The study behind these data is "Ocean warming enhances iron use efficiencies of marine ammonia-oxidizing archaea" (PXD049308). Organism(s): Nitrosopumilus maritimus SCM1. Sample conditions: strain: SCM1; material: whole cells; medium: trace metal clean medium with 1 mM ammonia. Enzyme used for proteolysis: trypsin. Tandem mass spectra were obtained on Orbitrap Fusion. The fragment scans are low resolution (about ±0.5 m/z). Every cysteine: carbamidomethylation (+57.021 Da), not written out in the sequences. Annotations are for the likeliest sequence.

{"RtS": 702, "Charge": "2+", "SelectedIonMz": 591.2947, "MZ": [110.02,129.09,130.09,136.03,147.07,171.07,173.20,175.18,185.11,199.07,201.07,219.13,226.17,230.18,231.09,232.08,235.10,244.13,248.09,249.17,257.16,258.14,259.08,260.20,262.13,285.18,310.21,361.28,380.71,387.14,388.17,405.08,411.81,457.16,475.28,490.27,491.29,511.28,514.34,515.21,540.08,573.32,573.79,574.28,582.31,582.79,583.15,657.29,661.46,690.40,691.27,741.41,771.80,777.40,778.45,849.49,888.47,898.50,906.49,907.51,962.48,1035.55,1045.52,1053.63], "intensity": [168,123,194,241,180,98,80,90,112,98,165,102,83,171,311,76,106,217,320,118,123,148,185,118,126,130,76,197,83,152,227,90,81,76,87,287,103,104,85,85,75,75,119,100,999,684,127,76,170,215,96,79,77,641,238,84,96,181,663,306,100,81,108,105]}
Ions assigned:
* 175.18 = y1
* 262.13 = y2
* 361.28 = y3
* 490.27 = y4
* 690.40 = y6
* 777.40 = y7
* 906.49 = y8
* 1053.63 = y9
* 405.08 = b3
* 244.13 = y2-H2O
* 888.47 = y8-H2O
* 1035.55 = y9-H2O
* 258.14 = b2-H2O
* 259.08 = b2-NH3
* 387.14 = b3-H2O
* 388.17 = b3-NH3
* 475.28 = b4-NH3
* 248.09 = a2
* 582.31 = parent-H2O^2
* 491.29 = y4 iso1
* 691.27 = y6 iso1
* 778.45 = y7 iso1
* 907.51 = y8 iso1
Peptide matches: {"QFESTVEVSR": "99%"}
PTMs: none | Elemental formula: C50H80N14O19 | Theoretical neutral mass: 1180.5724 Da | Protein match: Uncharacterized protein (Nmar_1063, A9A4I1) | Residues: 32-41 | Taxon: Nitrosopumilus maritimus | Measured neutral mass: 1180.575 Da | Stretches of unproven order: T5-V6